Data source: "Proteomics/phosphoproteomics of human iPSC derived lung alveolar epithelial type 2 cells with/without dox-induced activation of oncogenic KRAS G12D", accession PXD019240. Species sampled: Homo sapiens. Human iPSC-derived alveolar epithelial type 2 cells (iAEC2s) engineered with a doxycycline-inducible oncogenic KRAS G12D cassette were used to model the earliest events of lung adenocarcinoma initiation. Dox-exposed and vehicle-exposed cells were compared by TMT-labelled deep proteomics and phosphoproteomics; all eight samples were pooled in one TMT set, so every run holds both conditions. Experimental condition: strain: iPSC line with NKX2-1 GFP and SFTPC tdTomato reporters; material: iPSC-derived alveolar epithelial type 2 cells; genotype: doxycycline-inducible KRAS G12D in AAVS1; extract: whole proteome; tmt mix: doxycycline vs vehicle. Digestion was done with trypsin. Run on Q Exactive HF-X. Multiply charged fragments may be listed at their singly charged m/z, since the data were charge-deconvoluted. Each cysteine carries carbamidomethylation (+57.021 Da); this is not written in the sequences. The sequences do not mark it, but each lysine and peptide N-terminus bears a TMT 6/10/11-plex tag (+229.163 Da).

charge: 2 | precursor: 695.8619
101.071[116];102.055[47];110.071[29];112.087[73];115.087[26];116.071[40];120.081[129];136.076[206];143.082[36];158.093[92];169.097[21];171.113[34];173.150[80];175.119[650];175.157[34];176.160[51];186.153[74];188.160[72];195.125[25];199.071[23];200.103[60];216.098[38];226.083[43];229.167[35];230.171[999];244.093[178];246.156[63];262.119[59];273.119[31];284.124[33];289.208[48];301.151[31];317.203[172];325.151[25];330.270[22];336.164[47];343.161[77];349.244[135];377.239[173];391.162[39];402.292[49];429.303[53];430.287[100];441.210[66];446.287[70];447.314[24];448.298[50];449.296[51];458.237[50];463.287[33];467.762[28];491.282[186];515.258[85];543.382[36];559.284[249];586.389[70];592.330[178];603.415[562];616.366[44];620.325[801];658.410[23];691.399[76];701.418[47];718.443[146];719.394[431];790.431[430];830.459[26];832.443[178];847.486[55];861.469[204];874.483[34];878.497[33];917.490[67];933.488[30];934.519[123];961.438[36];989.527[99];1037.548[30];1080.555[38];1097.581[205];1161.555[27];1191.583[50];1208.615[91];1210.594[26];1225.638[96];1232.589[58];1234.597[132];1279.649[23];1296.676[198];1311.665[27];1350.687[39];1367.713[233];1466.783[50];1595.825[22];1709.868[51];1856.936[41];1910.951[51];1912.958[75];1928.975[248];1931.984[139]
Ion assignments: 175.12 is y1 +R, 458.24 is y4 +PAD, 559.28 is y5 +T, 961.44 is y8 +WTD, 317.20 is b1 +S, 430.29 is b2 +I, 616.37 is b3 +W, 832.44 is b5 +TD, 933.49 is b6 +T, 158.09 is y1-NH3, 273.12 is y2-NH3, 441.21 is y4-NH3, 289.21 is a1, 402.29 is a2, 112.09 is R-NH3 immonium, 230.17 is intact tag
Peptide: SIWTDTPADR
Confidence: confident
Mods: only the fixed ones
Calculated mass: 1389.7091 Da
Matched intensity: 26%
Bonds covered: 6 of 9
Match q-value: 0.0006
Protein: GPALPP motifs-containing protein 1 (GPALPP1, Q8IXQ4)
Position in protein: 221-230
Species: Homo sapiens
Precursor neutral mass: 1389.709 Da
Order not fixed by the main ion series: T4-D5, P7-D9